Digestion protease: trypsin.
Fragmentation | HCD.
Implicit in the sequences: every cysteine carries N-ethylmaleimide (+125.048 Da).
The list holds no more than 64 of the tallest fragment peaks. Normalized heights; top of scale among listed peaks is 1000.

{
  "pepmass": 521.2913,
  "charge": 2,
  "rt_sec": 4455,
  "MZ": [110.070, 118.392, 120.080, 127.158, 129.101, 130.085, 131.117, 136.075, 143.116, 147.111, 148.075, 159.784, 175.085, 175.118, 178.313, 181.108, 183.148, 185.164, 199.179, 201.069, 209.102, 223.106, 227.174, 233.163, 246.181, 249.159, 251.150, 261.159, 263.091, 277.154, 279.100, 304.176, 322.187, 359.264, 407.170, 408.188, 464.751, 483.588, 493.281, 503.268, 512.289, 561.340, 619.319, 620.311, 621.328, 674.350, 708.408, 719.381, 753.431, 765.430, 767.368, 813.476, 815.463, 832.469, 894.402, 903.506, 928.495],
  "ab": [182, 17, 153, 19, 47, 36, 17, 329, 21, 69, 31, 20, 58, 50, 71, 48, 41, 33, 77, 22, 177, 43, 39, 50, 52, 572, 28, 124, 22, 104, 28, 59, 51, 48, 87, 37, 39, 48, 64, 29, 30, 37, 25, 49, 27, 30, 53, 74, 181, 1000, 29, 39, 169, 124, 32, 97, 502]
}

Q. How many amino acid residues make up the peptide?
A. A total of 8 residues.

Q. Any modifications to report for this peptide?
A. Yes. Mods: oxidation on W5.

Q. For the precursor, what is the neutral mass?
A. 1040.568 Da. Working: subtract the proton mass 1.00728 from the m/z, then multiply by 2.

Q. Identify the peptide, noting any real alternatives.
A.
#1 LYGFW[+15.9949]IVK 0.90

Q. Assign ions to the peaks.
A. y1 147.111; y2 246.181; y3 359.264; y4 561.340; y5 708.408; y6 765.430; y7 928.495; y7^2+ 464.751; b2 277.154; y1-18 129.101; y1-17 130.085; a2 249.159; parent-18^2+ 512.289; internal-GFW[+15.9949] 407.170; immonium F 120.080; immonium Y 136.075

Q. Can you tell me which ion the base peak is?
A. mz=765.430; ion=y6; description=the last 6 residues (GFWIVK), charge 1+

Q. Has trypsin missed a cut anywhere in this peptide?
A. It has none.